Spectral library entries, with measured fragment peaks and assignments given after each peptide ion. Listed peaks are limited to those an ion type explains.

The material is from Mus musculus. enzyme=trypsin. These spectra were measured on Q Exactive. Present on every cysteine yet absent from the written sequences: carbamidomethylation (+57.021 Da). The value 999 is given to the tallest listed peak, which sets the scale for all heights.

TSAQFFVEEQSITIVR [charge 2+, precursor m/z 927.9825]
  101.071;80 <imm Q>
  120.081;144 <imm F>
  159.076;37 <internal SA>
  161.091;44 <a2>
  171.076;92 <b2-H2O>
  175.119;131 <y1>
  189.086;120 <b2>
  200.102;113 <internal AQ>
  201.123;43 <internal SI>
  215.138;22 <internal IT>
  242.113;131 <b3-H2O>
  260.124;40 <b3>
  267.148;33 <internal FF-CO>
  269.123;28 <internal SAQ-H2O>
  274.186;66 <y2>
  276.133;43 <internal QF>
  287.134;51 <internal SAQ>
  295.143;47 <internal FF>
  347.170;41 <internal AQF>
  370.171;38 <b4-H2O>
  387.270;45 <y3>
  388.182;111 <b4>
  423.201;32 <internal QFF>
  434.202;24 <internal SAQF>
  488.318;170 <y4>
  517.238;39 <b5-H2O>
  535.250;75 <b5>
  601.403;70 <y5>
  664.302;52 <b6-H2O>
  682.319;41 <b6>
  688.433;131 <y6>
  781.389;24 <b7>
  816.491;235 <y7>
  945.534;371 <y8>
  1056.561;66 <y9-H2O>
  1057.551;66 <y9-NH3>
  1074.575;980 <y9>
  1155.629;28 <y10-H2O>
  1173.647;832 <y10>
  1320.710;999 <y11>
  1467.778;553 <y12>
ID confidence: 99%

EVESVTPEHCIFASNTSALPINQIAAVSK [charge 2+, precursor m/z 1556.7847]
  110.071;54 <imm H>
  183.149;53 <internal LP-CO>
  201.122;44 <a2>
  211.144;53 <internal LP>
  229.118;44 <b2>
  234.144;200 <y2>
  243.107;96 <internal NQ>
  333.213;93 <y3>
  364.160;42 <internal PEH>
  404.249;196 <y4>
  427.181;90 <b4-H2O>
  453.244;334 <internal PINQ>
  475.285;311 <y5>
  526.250;53 <b5-H2O>
  566.329;192 <internal PINQI>
  588.372;107 <y6>
  627.291;47 <b6-H2O>
  637.270;54 <internal PEHCI>
  637.364;154 <internal PINQIA>
  716.424;62 <y7>
  830.472;193 <y8>
  1008.450;76 <b9>
  1023.582;41 <y10-NH3>
  1040.606;999 <y10>
  1150.470;44 <b10-H2O>
  1153.680;94 <y11>
  1168.478;93 <b10>
  1226.115;44 <y23-NH3^2>
  1234.610;110 <y23^2>
  1281.570;134 <b11>
  1311.742;67 <y13>
  1412.787;45 <y14>
  1428.629;182 <b12>
  1499.659;57 <b13>
  1548.281;172 <precursor-NH3^2>
  1613.868;46 <y16>
  1831.967;44 <y18>
  1941.878;45 <b18-H2O>
  1959.829;111 <b18>
  2072.942;298 <b19>
  3112.518;671 <precursor>
ID confidence: 99%

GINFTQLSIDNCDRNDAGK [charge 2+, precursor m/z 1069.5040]
  120.081;40 <imm F>
  129.102;50 <y1-H2O>
  143.118;137 <a2>
  147.113;41 <y1>
  171.113;90 <b2>
  204.133;92 <y2>
  230.113;82 <internal TQ>
  234.124;123 <internal NF-CO>
  262.118;122 <internal NF>
  275.171;152 <y3>
  285.156;356 <b3>
  345.155;65 <internal NFT-H2O>
  359.171;37 <internal FTQ-H2O>
  363.166;46 <internal NFT>
  377.180;36 <internal FTQ>
  404.228;85 <a4>
  432.225;75 <b4>
  504.243;33 <y5>
  505.277;32 <a5>
  515.260;43 <b5-H2O>
  516.250;33 <b5-NH3>
  533.271;85 <b5>
  643.319;65 <b6-H2O>
  660.341;318 <y6>
  774.411;65 <b7>
  843.425;31 <b8-H2O>
  935.396;96 <y8>
  975.937;44 <y17-NH3^2>
  1032.419;79 <y9-NH3>
  1049.439;464 <y9>
  1147.436;91 <y10-NH3>
  1164.472;372 <y10>
  1277.562;165 <y11>
  1346.572;67 <y12-H2O>
  1347.545;79 <y12-NH3>
  1364.580;848 <y12>
  1460.655;34 <b13-H2O>
  1461.623;45 <b13-NH3>
  1477.666;483 <y13>
  1588.697;248 <y14-NH3>
  1605.720;43 <y14>
  1634.745;35 <b14>
  1706.765;237 <y15>
  1853.840;103 <y16>
  1863.819;71 <b16>
  1967.883;176 <y17>
  2137.983;999 <precursor>
ID confidence: 99%

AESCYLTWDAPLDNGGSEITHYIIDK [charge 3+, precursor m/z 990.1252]
  102.055;33 <imm E>
  129.102;41 <y1-H2O>
  130.086;32 <y1-NH3>
  133.043;35 <imm C(cam)>
  136.075;95 <imm Y>
  147.112;70 <y1>
  159.091;61 <imm W>
  173.091;110 <a2>
  183.148;57 <internal PL-CO>
  201.086;149 <b2>
  211.143;30 <internal PL>
  248.069;122 <internal SC>
  249.159;30 <internal YL-CO>
  262.138;133 <y2>
  277.154;43 <internal YL>
  296.106;56 <internal CY-CO>
  302.112;52 <internal WD>
  324.099;61 <internal CY>
  326.169;111 <internal PLD>
  373.149;34 <internal WDA>
  375.222;131 <y3>
  397.207;33 <internal DAPL>
  403.160;130 <internal TWD>
  411.131;112 <internal SCY>
  437.184;51 <internal CYL>
  440.212;44 <internal PLDN>
  448.148;36 <b4>
  474.197;54 <internal TWDA>
  488.306;101 <y4>
  583.214;34 <a5>
  611.207;38 <b5>
  651.370;106 <y5>
  788.430;69 <y6>
  877.441;33 <y16-H2O^2>
  889.475;146 <y7>
  1002.555;69 <y8>
  1072.511;87 <y19^2>
  1218.634;61 <y10>
  1275.653;80 <y11>
  1332.674;165 <y12>
  1446.721;165 <y13>
  1561.742;187 <y14>
  1754.850;178 <y16-NH3>
  1771.875;999 <y16>
  1824.899;62 <y17-H2O>
  1842.915;334 <y17>
  1957.947;107 <y18>
  2126.991;58 <y19-NH3>
  2245.061;149 <y20>
  2358.129;37 <y21>
ID confidence: 99%